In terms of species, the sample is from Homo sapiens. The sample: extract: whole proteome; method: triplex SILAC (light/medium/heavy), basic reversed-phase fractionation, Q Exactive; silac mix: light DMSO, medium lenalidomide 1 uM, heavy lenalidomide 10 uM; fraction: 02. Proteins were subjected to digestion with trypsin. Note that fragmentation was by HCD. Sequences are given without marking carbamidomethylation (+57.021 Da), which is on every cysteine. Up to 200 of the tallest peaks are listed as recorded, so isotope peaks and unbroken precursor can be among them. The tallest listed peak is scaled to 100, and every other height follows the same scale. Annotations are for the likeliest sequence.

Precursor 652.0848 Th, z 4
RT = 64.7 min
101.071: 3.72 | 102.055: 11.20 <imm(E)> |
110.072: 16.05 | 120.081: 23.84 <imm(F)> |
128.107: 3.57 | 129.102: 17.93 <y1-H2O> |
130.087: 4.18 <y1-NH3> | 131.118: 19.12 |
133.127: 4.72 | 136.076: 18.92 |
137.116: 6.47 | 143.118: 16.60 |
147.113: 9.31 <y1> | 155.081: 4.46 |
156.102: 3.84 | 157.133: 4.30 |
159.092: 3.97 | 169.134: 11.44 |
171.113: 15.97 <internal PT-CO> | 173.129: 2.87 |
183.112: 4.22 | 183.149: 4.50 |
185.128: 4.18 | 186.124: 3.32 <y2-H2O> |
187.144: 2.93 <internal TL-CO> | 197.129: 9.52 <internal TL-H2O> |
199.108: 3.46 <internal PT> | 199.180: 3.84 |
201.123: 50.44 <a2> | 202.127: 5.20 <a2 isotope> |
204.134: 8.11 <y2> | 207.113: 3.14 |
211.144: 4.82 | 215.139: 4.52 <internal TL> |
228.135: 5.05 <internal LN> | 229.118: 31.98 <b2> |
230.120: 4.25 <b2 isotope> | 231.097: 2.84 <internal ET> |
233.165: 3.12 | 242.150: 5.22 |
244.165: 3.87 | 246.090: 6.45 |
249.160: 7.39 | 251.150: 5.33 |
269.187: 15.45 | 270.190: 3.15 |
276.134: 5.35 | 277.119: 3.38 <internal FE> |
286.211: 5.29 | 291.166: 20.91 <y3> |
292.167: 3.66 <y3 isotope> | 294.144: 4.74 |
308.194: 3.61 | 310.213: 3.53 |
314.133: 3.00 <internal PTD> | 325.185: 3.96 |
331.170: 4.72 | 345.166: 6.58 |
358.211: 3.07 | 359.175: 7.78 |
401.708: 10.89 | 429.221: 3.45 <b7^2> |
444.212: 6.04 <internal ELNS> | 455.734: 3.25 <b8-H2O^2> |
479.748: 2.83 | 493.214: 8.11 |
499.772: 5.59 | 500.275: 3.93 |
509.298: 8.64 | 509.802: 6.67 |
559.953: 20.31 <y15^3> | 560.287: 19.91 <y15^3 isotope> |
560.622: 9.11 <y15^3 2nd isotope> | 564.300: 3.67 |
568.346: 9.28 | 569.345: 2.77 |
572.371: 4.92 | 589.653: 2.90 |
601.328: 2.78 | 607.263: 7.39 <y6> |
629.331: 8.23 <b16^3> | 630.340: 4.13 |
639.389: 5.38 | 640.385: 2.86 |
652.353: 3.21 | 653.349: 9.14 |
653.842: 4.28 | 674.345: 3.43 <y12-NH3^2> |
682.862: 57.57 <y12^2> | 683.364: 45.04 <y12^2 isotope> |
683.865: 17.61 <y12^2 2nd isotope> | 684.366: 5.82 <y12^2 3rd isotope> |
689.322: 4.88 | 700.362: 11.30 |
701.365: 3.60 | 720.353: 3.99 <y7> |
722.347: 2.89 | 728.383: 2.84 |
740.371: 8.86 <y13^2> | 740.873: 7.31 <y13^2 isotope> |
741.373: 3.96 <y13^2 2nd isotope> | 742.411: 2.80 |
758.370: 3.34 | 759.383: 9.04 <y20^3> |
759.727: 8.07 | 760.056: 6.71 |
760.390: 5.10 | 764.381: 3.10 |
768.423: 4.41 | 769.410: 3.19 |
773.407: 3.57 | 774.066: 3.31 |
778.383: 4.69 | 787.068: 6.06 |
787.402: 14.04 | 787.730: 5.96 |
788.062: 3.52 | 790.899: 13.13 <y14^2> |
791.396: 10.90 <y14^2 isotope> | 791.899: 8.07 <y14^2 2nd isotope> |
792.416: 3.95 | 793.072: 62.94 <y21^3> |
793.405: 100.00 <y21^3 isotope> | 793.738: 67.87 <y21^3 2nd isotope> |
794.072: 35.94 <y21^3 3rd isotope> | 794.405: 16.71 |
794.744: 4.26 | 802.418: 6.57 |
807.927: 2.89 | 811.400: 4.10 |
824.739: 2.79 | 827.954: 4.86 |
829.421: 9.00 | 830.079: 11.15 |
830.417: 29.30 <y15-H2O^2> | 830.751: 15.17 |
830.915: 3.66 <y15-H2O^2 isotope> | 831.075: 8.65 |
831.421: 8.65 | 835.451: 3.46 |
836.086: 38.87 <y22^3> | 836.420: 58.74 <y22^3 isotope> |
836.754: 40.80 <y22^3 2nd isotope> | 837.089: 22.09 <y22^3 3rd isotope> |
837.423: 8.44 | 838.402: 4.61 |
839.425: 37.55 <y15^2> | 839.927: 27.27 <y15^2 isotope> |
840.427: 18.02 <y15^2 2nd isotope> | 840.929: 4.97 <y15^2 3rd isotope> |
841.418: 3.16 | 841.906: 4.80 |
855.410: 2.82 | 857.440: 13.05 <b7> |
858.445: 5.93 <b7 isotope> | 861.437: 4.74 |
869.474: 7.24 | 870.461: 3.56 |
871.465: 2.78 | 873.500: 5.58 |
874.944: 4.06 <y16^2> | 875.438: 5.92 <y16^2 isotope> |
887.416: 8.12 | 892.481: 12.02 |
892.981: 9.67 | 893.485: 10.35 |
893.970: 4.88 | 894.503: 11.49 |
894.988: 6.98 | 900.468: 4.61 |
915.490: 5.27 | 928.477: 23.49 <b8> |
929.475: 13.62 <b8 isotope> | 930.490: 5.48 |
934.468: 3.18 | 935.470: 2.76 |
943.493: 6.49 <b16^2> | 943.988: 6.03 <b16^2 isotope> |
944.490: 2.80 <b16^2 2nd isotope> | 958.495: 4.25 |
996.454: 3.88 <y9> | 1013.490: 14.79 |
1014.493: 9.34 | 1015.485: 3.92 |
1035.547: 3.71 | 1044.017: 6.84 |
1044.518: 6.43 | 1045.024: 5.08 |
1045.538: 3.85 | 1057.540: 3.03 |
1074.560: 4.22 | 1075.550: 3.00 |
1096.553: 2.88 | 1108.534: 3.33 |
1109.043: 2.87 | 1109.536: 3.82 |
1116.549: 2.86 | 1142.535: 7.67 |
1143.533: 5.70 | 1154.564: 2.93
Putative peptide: VETLREEAPTDLRVFELNSDSGK 99%
PTMs: none
Precursor mass error: +2.7 ppm
Share of listed intensity explained: 59%
Protein: BSD domain-containing protein 1 (BSDC1, Q9NW68)
Position in protein: 354-376
Order not shown by the fragments: L4-E7, L12-V14, F15-E16, N18-D20